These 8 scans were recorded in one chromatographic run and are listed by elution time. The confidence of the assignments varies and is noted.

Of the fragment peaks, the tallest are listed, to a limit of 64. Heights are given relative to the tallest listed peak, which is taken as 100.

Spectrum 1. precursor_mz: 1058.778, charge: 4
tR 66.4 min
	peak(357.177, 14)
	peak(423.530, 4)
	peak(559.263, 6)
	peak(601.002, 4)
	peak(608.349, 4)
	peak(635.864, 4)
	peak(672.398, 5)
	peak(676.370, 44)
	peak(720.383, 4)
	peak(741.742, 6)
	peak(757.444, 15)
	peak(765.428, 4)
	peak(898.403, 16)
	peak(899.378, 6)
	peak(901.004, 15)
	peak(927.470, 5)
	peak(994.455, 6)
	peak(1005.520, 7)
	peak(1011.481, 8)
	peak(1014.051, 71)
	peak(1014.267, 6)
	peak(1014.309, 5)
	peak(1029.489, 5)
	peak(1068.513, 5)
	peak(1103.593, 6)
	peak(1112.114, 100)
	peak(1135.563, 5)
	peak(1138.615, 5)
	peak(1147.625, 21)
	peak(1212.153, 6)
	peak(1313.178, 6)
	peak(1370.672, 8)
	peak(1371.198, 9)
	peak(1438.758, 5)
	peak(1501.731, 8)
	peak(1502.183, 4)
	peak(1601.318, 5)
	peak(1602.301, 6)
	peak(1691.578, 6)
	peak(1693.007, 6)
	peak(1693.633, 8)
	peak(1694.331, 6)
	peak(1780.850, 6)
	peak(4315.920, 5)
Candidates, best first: {"NELGESNATISLNFDSDEAPVPESAEGIKPTFTERPVIR isolated at M+2": "leaning", "NELGESNATISLN[Deamidated]FDSDEAPVPESAEGIKPTFTERPVIR isolated at M+1": "doubtful"}
The 1 Da shift has two readings: isotope or deamidation.
Neutral mass: 4231.083 Da (M+2 peak)
Peak annotations (first sequence):
	peak(357.177, 14) (b3)
	peak(423.530, 4) (?)
	peak(559.263, 6) (?)
	peak(601.002, 4) (y16+++)
	peak(608.349, 4) (y10++)
	peak(635.864, 4) (?)
	peak(672.398, 5) (y11++)
	peak(676.370, 44) (y18+++)
	peak(720.383, 4) (?)
	peak(741.742, 6) (y20+++)
	peak(757.444, 15) (y13++)
	peak(765.428, 4) (y21+++)
	peak(898.403, 16) (b9-H2O)
	peak(899.378, 6) (b9-NH3)
	peak(901.004, 15) (y16++)
	peak(927.470, 5) (?)
	peak(994.455, 6) (?)
	peak(1005.520, 7) (y18-NH3++)
	peak(1011.481, 8) (b10-H2O)
	peak(1014.051, 71) (y18++)
	peak(1014.267, 6) (?)
	peak(1014.309, 5) (?)
	peak(1029.489, 5) (b10)
	peak(1068.513, 5) (?)
	peak(1103.593, 6) (y20-NH3++)
	peak(1112.114, 100) (y20++)
	peak(1135.563, 5) (?)
	peak(1138.615, 5) (y21-H2O++)
	peak(1147.625, 21) (y21++)
	peak(1212.153, 6) (y22++)
	peak(1313.178, 6) (y24++)
	peak(1370.672, 8) (y25++)
	peak(1371.198, 9) (?)
	peak(1438.758, 5) (?)
	peak(1501.731, 8) (?)
	peak(1502.183, 4) (?)
	peak(1601.318, 5) (y29++)
	peak(1602.301, 6) (?)
	peak(1691.578, 6) (?)
	peak(1693.007, 6) (?)
	peak(1693.633, 8) (?)
	peak(1694.331, 6) (?)
	peak(1780.850, 6) (?)
	peak(4315.920, 5) (?)

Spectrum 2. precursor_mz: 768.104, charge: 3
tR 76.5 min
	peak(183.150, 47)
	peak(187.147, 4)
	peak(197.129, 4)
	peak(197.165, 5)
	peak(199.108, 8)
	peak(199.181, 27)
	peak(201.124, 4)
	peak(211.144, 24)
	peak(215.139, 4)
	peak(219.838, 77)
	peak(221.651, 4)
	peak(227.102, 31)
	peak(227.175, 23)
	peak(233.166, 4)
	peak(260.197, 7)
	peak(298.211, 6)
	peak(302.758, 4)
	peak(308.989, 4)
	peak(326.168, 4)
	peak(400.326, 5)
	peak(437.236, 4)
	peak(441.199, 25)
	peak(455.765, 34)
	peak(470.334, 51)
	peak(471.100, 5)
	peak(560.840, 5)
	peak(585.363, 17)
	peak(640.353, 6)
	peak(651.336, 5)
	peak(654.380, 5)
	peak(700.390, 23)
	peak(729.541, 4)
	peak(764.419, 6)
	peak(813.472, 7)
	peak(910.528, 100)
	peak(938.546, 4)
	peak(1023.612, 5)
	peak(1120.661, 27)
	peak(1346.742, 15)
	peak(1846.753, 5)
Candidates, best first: {"ILAAGLDVTTPEPLPIDDPLLK isolated at M+1": "confident"}
Chemical formula: C106H177N23O33
Calculated mass: 2300.2879 Da
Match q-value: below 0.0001
Neutral mass: 2301.290 Da (M+1 peak)
Order not fixed by the main ion series: A4-D7, V8-T10, P11-E12, L21-K22
Peak annotations:
	peak(183.150, 47) (int(PL-CO))
	peak(187.147, 4) (y3++)
	peak(197.129, 4) (?)
	peak(197.165, 5) (?)
	peak(199.108, 8) (int(TP))
	peak(199.181, 27) (a2)
	peak(201.124, 4) (int(VT))
	peak(211.144, 24) (int(PL))
	peak(215.139, 4) (?)
	peak(219.838, 77) (?)
	peak(221.651, 4) (?)
	peak(227.102, 31) (int(PE))
	peak(227.175, 23) (b2)
	peak(233.166, 4) (?)
	peak(260.197, 7) (y2)
	peak(298.211, 6) (b3)
	peak(302.758, 4) (?)
	peak(308.989, 4) (?)
	peak(326.168, 4) (?)
	peak(400.326, 5) (?)
	peak(437.236, 4) (?)
	peak(441.199, 25) (int(PIDD))
	peak(455.765, 34) (y8++)
	peak(470.334, 51) (y4)
	peak(471.100, 5) (?)
	peak(560.840, 5) (y10++)
	peak(585.363, 17) (y5)
	peak(640.353, 6) (?)
	peak(651.336, 5) (int(PLPIDD))
	peak(654.380, 5) (b7)
	peak(700.390, 23) (y6)
	peak(729.541, 4) (?)
	peak(764.419, 6) (?)
	peak(813.472, 7) (y7)
	peak(910.528, 100) (y8)
	peak(938.546, 4) (?)
	peak(1023.612, 5) (y9)
	peak(1120.661, 27) (y10)
	peak(1346.742, 15) (y12)
	peak(1846.753, 5) (?)

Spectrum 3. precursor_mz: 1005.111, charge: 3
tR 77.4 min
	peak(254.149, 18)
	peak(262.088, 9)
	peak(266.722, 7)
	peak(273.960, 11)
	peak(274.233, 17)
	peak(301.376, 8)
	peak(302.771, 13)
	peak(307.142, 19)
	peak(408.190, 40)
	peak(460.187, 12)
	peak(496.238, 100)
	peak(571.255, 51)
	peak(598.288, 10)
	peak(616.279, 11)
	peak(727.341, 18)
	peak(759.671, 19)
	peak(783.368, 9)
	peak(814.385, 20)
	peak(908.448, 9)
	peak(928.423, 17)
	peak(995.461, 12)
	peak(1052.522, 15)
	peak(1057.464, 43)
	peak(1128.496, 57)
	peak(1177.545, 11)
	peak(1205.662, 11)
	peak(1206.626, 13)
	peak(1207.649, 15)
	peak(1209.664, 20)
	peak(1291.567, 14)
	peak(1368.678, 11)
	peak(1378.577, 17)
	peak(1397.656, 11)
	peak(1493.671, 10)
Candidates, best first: {"SIYDFGYC[Carbamidomethyl]ALDLTNSYAENSGVYTC[Carbamidomethyl]K isolated at M+2": "fairly confident"}
Chemical formula: C132H191N31O46S2
Calculated mass: 3010.3001 Da
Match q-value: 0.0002
From protein: Titin (sls, Q9I7U4)
Neutral mass: 3012.311 Da (M+2 peak)
Order not fixed by the main ion series: S1-N14, G21-V22, C25-K26
Peak annotations:
	peak(254.149, 18) (?)
	peak(262.088, 9) (?)
	peak(266.722, 7) (?)
	peak(273.960, 11) (?)
	peak(274.233, 17) (?)
	peak(301.376, 8) (?)
	peak(302.771, 13) (?)
	peak(307.142, 19) (y2)
	peak(408.190, 40) (y3)
	peak(460.187, 12) (int(C[Carbamidomethyl]ALD))
	peak(496.238, 100) (?)
	peak(571.255, 51) (y4)
	peak(598.288, 10) (?)
	peak(616.279, 11) (?)
	peak(727.341, 18) (y6)
	peak(759.671, 19) (?)
	peak(783.368, 9) (?)
	peak(814.385, 20) (y7)
	peak(908.448, 9) (?)
	peak(928.423, 17) (y8)
	peak(995.461, 12) (?)
	peak(1052.522, 15) (?)
	peak(1057.464, 43) (y9)
	peak(1128.496, 57) (y10)
	peak(1177.545, 11) (?)
	peak(1205.662, 11) (?)
	peak(1206.626, 13) (?)
	peak(1207.649, 15) (?)
	peak(1209.664, 20) (?)
	peak(1291.567, 14) (y11)
	peak(1368.678, 11) (?)
	peak(1378.577, 17) (y12)
	peak(1397.656, 11) (?)
	peak(1493.671, 10) (?)

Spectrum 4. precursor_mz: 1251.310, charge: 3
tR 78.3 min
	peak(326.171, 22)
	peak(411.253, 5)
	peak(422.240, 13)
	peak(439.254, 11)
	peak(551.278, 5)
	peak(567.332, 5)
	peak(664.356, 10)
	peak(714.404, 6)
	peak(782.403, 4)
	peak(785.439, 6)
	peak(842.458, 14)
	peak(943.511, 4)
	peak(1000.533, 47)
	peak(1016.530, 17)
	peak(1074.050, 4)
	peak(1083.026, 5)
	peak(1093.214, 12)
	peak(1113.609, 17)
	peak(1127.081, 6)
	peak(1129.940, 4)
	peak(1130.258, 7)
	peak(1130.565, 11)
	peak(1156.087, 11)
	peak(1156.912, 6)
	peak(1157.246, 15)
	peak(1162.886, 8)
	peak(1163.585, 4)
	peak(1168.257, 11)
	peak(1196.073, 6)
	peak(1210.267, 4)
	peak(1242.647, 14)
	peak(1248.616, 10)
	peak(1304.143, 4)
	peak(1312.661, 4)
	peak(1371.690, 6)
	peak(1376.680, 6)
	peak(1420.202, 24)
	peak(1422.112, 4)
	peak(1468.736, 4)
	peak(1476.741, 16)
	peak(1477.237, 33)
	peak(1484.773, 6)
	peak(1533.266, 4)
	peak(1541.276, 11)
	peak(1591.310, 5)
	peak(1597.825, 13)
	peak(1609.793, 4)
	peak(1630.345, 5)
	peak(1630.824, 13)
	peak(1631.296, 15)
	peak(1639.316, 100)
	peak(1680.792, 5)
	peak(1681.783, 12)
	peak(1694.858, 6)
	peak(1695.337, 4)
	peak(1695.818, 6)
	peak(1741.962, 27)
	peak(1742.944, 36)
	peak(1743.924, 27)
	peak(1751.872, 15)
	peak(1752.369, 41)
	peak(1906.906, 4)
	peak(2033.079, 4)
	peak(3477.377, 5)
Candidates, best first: {"FVPQPVEISQQSVYDRYDILEEIGTGAFGVVHR isolated at M+3": "fairly confident"}
Chemical formula: C170H258N44O52
Calculated mass: 3747.8897 Da
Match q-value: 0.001
From protein: Bent, isoform F (bt, D1YSG0)
Neutral mass: 3750.908 Da (M+3 peak)
Order not fixed by the main ion series: F1-V2, P3-Q4, P5-V6, S12-Y14, R16-I19, G29-V30, V31-R33
Peak annotations:
	peak(326.171, 22) (int(PVE))
	peak(411.253, 5) (y3)
	peak(422.240, 13) (int(VPQP))
	peak(439.254, 11) (int(PVEI))
	peak(551.278, 5) (int(PQPVE))
	peak(567.332, 5) (y5)
	peak(664.356, 10) (?)
	peak(714.404, 6) (y6)
	peak(782.403, 4) (?)
	peak(785.439, 6) (y7)
	peak(842.458, 14) (y8)
	peak(943.511, 4) (y9)
	peak(1000.533, 47) (y10)
	peak(1016.530, 17) (y18++)
	peak(1074.050, 4) (y19++)
	peak(1083.026, 5) (?)
	peak(1093.214, 12) (?)
	peak(1113.609, 17) (y11)
	peak(1127.081, 6) (?)
	peak(1129.940, 4) (?)
	peak(1130.258, 7) (?)
	peak(1130.565, 11) (?)
	peak(1156.087, 11) (?)
	peak(1156.912, 6) (?)
	peak(1157.246, 15) (?)
	peak(1162.886, 8) (?)
	peak(1163.585, 4) (?)
	peak(1168.257, 11) (y31+++)
	peak(1196.073, 6) (?)
	peak(1210.267, 4) (?)
	peak(1242.647, 14) (y12)
	peak(1248.616, 10) (y22++)
	peak(1304.143, 4) (y23-NH3++)
	peak(1312.661, 4) (y23++)
	peak(1371.690, 6) (y13)
	peak(1376.680, 6) (y24++)
	peak(1420.202, 24) (y25++)
	peak(1422.112, 4) (?)
	peak(1468.736, 4) (?)
	peak(1476.741, 16) (y26++)
	peak(1477.237, 33) (y26++ 13C)
	peak(1484.773, 6) (y14)
	peak(1533.266, 4) (?)
	peak(1541.276, 11) (y27++)
	peak(1591.310, 5) (?)
	peak(1597.825, 13) (?)
	peak(1609.793, 4) (?)
	peak(1630.345, 5) (y29-H2O++)
	peak(1630.824, 13) (y29-NH3++)
	peak(1631.296, 15) (?)
	peak(1639.316, 100) (y29++)
	peak(1680.792, 5) (?)
	peak(1681.783, 12) (?)
	peak(1694.858, 6) (y16-H2O)
	peak(1695.337, 4) (?)
	peak(1695.818, 6) (?)
	peak(1741.962, 27) (?)
	peak(1742.944, 36) (?)
	peak(1743.924, 27) (?)
	peak(1751.872, 15) (y31++)
	peak(1752.369, 41) (y31++ 13C)
	peak(1906.906, 4) (?)
	peak(2033.079, 4) (?)
	peak(3477.377, 5) (?)

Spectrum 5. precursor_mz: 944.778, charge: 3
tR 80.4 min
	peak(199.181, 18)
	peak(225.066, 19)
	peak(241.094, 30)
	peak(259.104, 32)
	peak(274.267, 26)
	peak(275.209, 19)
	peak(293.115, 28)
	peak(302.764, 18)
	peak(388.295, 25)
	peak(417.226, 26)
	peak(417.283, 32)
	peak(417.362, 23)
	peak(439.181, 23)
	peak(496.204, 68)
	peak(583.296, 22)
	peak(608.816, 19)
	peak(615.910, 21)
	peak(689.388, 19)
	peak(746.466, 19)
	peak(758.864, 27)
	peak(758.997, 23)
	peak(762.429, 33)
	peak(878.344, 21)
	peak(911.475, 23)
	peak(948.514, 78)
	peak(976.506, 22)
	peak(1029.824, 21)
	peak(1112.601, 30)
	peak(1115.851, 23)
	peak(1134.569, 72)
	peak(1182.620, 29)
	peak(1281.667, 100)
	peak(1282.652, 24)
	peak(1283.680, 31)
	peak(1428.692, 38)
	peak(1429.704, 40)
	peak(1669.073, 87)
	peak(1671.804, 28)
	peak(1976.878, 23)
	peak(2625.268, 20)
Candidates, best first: {"NGSFDGGDQGLLN[Deamidated]QFFADWSTADIKK": "leaning", "NGSFDGGDQGLLNQ[Deamidated]FFADWSTADIKK": "doubtful"}
Neutral mass: 2831.312 Da
Peak annotations (first sequence):
	peak(199.181, 18) (?)
	peak(225.066, 19) (?)
	peak(241.094, 30) (b3-H2O)
	peak(259.104, 32) (b3)
	peak(274.267, 26) (?)
	peak(275.209, 19) (y2)
	peak(293.115, 28) (?)
	peak(302.764, 18) (?)
	peak(388.295, 25) (y3)
	peak(417.226, 26) (?)
	peak(417.283, 32) (?)
	peak(417.362, 23) (?)
	peak(439.181, 23) (?)
	peak(496.204, 68) (?)
	peak(583.296, 22) (?)
	peak(608.816, 19) (?)
	peak(615.910, 21) (?)
	peak(689.388, 19) (?)
	peak(746.466, 19) (?)
	peak(758.864, 27) (?)
	peak(758.997, 23) (?)
	peak(762.429, 33) (y7)
	peak(878.344, 21) (b9)
	peak(911.475, 23) (?)
	peak(948.514, 78) (y8)
	peak(976.506, 22) (?)
	peak(1029.824, 21) (?)
	peak(1112.601, 30) (?)
	peak(1115.851, 23) (?)
	peak(1134.569, 72) (y10)
	peak(1182.620, 29) (?)
	peak(1281.667, 100) (y11)
	peak(1282.652, 24) (?)
	peak(1283.680, 31) (?)
	peak(1428.692, 38) (y12)
	peak(1429.704, 40) (y12 13C)
	peak(1669.073, 87) (?)
	peak(1671.804, 28) (y14)
	peak(1976.878, 23) (?)
	peak(2625.268, 20) (?)

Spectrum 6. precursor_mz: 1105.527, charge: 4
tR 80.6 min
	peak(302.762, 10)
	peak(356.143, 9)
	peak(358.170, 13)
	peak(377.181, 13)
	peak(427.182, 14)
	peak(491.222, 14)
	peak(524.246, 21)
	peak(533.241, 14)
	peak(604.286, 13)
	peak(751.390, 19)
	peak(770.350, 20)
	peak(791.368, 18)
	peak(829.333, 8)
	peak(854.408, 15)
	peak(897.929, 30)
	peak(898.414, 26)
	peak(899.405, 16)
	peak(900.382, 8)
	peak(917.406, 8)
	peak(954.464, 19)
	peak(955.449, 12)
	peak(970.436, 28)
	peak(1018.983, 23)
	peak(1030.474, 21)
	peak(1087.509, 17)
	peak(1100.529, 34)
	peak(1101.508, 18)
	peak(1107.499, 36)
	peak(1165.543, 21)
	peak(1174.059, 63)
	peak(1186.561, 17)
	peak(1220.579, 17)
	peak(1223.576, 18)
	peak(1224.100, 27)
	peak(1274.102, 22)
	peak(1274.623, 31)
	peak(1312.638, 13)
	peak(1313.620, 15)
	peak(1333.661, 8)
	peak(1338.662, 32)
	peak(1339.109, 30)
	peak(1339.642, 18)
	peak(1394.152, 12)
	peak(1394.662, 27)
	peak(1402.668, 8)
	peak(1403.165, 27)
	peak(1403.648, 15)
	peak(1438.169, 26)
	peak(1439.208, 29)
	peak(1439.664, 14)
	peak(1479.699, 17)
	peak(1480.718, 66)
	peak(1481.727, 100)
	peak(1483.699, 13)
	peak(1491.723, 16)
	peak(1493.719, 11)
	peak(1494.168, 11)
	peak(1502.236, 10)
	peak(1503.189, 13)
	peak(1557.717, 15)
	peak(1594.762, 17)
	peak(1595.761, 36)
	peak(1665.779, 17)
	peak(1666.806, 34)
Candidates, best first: {"VNYNPEEALGVTQQAQETVFYELSSEGTLLHAESQENHR isolated at M+1": "fairly confident"}
Chemical formula: C190H289N53O69
Calculated mass: 4417.0735 Da
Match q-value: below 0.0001
From protein: Microsomal triacylglycerol transfer protein (Mtp, Q9VIH3)
Neutral mass: 4418.079 Da (M+1 peak)
Order not fixed by the main ion series: V1-Y3, P5-A8, T12-Q13, Q16-E17, S25-E26, G27-T28, S34-R39
Peak annotations:
	peak(302.762, 10) (?)
	peak(356.143, 9) (int(PEE))
	peak(358.170, 13) (int(TQQ))
	peak(377.181, 13) (b3)
	peak(427.182, 14) (int(PEEA))
	peak(491.222, 14) (b4)
	peak(524.246, 21) (?)
	peak(533.241, 14) (?)
	peak(604.286, 13) (?)
	peak(751.390, 19) (?)
	peak(770.350, 20) (y6)
	peak(791.368, 18) (?)
	peak(829.333, 8) (b7-NH3)
	peak(854.408, 15) (y15++)
	peak(897.929, 30) (y16++)
	peak(898.414, 26) (?)
	peak(899.405, 16) (y7)
	peak(900.382, 8) (b8-NH3)
	peak(917.406, 8) (b8)
	peak(954.464, 19) (y17++)
	peak(955.449, 12) (?)
	peak(970.436, 28) (y8)
	peak(1018.983, 23) (y18++)
	peak(1030.474, 21) (b9)
	peak(1087.509, 17) (b10)
	peak(1100.529, 34) (y19++)
	peak(1101.508, 18) (?)
	peak(1107.499, 36) (y9)
	peak(1165.543, 21) (y20-NH3++)
	peak(1174.059, 63) (y20++)
	peak(1186.561, 17) (b11)
	peak(1220.579, 17) (y10)
	peak(1223.576, 18) (y21++)
	peak(1224.100, 27) (?)
	peak(1274.102, 22) (y22++)
	peak(1274.623, 31) (?)
	peak(1312.638, 13) (?)
	peak(1313.620, 15) (?)
	peak(1333.661, 8) (y11)
	peak(1338.662, 32) (?)
	peak(1339.109, 30) (?)
	peak(1339.642, 18) (?)
	peak(1394.152, 12) (y24-NH3++)
	peak(1394.662, 27) (y24-NH3++ 13C)
	peak(1402.668, 8) (y24++)
	peak(1403.165, 27) (y24++ 13C)
	peak(1403.648, 15) (?)
	peak(1438.169, 26) (y25++)
	peak(1439.208, 29) (?)
	peak(1439.664, 14) (?)
	peak(1479.699, 17) (?)
	peak(1480.718, 66) (?)
	peak(1481.727, 100) (?)
	peak(1483.699, 13) (?)
	peak(1491.723, 16) (y13)
	peak(1493.719, 11) (y26-NH3++)
	peak(1494.168, 11) (?)
	peak(1502.236, 10) (y26++)
	peak(1503.189, 13) (?)
	peak(1557.717, 15) (y27-NH3++)
	peak(1594.762, 17) (?)
	peak(1595.761, 36) (?)
	peak(1665.779, 17) (?)
	peak(1666.806, 34) (?)

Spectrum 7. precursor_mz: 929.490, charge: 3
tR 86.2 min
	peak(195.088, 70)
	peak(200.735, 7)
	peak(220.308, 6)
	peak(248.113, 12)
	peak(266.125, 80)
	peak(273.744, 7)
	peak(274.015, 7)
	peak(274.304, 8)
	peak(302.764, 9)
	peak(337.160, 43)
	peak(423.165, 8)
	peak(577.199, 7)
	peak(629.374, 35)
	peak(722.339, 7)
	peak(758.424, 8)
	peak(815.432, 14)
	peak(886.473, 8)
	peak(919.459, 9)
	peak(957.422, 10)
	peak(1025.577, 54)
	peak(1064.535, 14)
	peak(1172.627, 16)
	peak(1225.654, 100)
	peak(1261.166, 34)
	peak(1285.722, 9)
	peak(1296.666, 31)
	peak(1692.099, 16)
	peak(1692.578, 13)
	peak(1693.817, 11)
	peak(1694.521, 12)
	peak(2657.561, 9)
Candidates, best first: {"GHAAPILYAAWAEAGLFPIADLNNLR with a sodium ion in place of a proton (+21.982 Da); the site is not settled": "tentative"}
Neutral mass: 2785.448 Da
Peak annotations:
	peak(195.088, 70) (b2)
	peak(200.735, 7) (?)
	peak(220.308, 6) (?)
	peak(248.113, 12) (b3-H2O)
	peak(266.125, 80) (b3)
	peak(273.744, 7) (?)
	peak(274.015, 7) (?)
	peak(274.304, 8) (?)
	peak(302.764, 9) (?)
	peak(337.160, 43) (b4)
	peak(423.165, 8) (?)
	peak(577.199, 7) (?)
	peak(629.374, 35) (y5)
	peak(722.339, 7) (?)
	peak(758.424, 8) (?)
	peak(815.432, 14) (y7)
	peak(886.473, 8) (?)
	peak(919.459, 9) (?)
	peak(957.422, 10) (?)
	peak(1025.577, 54) (y9)
	peak(1064.535, 14) (?)
	peak(1172.627, 16) (y10)
	peak(1225.654, 100) (y22++)
	peak(1261.166, 34) (y23++)
	peak(1285.722, 9) (y11)
	peak(1296.666, 31) (y24++)
	peak(1692.099, 16) (?)
	peak(1692.578, 13) (?)
	peak(1693.817, 11) (?)
	peak(1694.521, 12) (?)
	peak(2657.561, 9) (?)

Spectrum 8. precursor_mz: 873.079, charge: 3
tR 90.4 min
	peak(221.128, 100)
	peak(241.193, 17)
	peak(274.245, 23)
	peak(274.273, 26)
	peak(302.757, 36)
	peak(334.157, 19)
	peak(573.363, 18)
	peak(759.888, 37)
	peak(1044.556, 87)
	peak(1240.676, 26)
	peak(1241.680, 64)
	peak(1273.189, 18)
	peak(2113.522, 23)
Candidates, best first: {"TFFDWFSDNTDPVNDEIAELIK isolated at M+1": "tentative"}
Neutral mass: 2616.215 Da (M+1 peak)
Peak annotations:
	peak(221.128, 100) (a2)
	peak(241.193, 17) (?)
	peak(274.245, 23) (?)
	peak(274.273, 26) (?)
	peak(302.757, 36) (?)
	peak(334.157, 19) (int(WF))
	peak(573.363, 18) (y5)
	peak(759.888, 37) (?)
	peak(1044.556, 87) (y9)
	peak(1240.676, 26) (y11)
	peak(1241.680, 64) (y11 13C)
	peak(1273.189, 18) (?)
	peak(2113.522, 23) (?)

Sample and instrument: This sample is of Drosophila melanogaster origin. The study examines how the CELF family RNA-binding protein Bruno 1 (Bru1) controls myofibril assembly, growth and maturation and a developmental splicing transition in Drosophila indirect flight muscle. Whole-proteome label-free mass spectrometry compared control (w1118) and bru1 mutant (bru1M2) flight muscle at 72 h after puparium formation and in 1-day adults, with 4 biological replicates per genotype, alongside mRNA-Seq. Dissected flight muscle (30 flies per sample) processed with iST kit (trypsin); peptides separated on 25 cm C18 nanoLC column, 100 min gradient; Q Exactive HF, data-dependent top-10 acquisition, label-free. Recorded for this sample: material: flight muscle. Peptides were generated by digestion with trypsin. These are HCD spectra acquired on Q Exactive HF.